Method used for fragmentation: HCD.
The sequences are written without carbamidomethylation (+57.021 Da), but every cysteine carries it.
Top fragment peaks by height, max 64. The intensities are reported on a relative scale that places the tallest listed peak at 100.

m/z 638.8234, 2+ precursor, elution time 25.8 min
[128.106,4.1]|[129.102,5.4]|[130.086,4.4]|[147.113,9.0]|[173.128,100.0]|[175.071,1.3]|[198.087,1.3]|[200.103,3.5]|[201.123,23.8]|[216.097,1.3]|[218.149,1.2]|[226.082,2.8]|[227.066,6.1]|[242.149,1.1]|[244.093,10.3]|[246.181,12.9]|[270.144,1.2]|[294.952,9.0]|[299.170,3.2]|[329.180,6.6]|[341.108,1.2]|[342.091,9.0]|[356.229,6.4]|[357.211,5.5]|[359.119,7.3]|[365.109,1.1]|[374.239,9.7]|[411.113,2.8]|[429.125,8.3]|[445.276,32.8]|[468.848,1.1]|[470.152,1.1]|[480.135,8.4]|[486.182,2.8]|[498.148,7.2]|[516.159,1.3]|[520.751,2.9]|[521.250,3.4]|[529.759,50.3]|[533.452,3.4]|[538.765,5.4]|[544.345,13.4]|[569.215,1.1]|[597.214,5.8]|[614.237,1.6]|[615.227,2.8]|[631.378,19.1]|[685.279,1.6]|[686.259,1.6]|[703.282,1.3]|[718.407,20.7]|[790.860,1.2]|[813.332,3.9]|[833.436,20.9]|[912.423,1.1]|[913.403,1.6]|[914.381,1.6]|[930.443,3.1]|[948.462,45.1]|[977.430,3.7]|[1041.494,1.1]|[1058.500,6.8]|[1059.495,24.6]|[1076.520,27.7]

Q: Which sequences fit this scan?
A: {"SIQDDSSVAQVK": 0.99}

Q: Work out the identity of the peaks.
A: 129.102 [y1-H2O] | 130.086 [y1-NH3] | 147.113 [y1] | 173.128 [a2] | 175.071 [int. SS] | 200.103 [int. AQ] | 201.123 [b2] | 216.097 [int. QD-CO] | 242.149 [int. IQ] | 244.093 [int. QD] | 246.181 [y2] | 299.170 [int. VAQ] | 329.180 [b3] | 356.229 [y3-H2O] | 357.211 [y3-NH3] | 359.119 [int. QDD] | 374.239 [y3] | 445.276 [y4] | 529.759 [y10-H2O²⁺] | 538.765 [y10²⁺] | 544.345 [y5] | 631.378 [y6] | 718.407 [y7] | 833.436 [y8] | 930.443 [y9-H2O] | 948.462 [y9] | 1059.495 [y10-NH3] | 1076.520 [y10]